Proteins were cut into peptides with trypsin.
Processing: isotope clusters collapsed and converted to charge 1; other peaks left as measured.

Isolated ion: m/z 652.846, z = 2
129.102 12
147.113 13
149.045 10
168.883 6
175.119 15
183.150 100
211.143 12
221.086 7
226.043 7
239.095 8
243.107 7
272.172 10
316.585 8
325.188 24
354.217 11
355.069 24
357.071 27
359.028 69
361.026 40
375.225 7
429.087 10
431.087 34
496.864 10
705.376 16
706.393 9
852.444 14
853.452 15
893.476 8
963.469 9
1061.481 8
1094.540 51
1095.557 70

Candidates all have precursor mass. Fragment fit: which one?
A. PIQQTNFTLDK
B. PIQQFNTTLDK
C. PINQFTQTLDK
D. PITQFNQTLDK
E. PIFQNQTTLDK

Answer: C

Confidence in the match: confident
Explained peaks: 183.150: a2, 1094.540: y9, 325.188: b3, 705.376: y6, 852.444: y7, 147.113: y1, 129.102: y1-H2O, 211.143: b2, 963.469: y8-NH3, 375.225: y3